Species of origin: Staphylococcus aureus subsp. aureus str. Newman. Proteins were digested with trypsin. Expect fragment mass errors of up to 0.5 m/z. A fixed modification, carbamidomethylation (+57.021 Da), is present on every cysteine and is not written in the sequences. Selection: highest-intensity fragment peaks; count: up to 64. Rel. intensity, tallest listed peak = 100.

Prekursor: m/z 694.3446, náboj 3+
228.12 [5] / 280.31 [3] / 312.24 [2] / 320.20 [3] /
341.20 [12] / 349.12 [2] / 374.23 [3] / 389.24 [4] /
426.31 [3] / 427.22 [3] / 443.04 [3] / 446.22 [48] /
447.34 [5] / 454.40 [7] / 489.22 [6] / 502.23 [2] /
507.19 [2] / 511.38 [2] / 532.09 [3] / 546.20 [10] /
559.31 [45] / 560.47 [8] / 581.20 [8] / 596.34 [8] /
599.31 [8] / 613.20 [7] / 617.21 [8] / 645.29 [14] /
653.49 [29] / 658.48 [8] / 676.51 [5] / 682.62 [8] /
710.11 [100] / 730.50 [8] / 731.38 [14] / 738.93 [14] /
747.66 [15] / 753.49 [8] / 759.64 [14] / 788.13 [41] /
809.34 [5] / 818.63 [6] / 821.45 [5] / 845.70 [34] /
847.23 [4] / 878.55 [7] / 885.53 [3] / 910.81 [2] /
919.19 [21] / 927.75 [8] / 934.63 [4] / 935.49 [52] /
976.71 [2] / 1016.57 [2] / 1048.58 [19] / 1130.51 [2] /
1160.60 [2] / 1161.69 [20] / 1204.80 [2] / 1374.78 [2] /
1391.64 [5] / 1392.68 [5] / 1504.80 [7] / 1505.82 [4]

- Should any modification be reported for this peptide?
  No, none.

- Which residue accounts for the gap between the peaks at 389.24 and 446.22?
  The interval measures 56.98 and matches glycine (G), residue mass 57.02.

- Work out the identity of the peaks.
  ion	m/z
y3 +VDR	389.24
y4 +G	446.22
y5 +I	559.31
y5++	280.31
y9++	532.09
y10++ +E	596.34
y11++ +N	653.49
y12++ +L	710.11
y13++ +V	759.64
y14++ +G	788.13
y15++ +D	845.70
y16++ +F	919.19
y16+++	613.20
y17++ +D	976.71
b4	507.19
b14++	818.63
b15++ +G	847.23
b3-H2O	374.23
b4-H2O	489.22
b5-H2O	546.20
b6-H2O	645.29
b12-H2O	1391.64
b12-NH3	1392.68
y4 iso1	447.34
y5 iso1	560.47

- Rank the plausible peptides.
  EDFDGVLNEFDKIIGVDR (very strong)

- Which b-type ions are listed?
  b4, b14 and b15.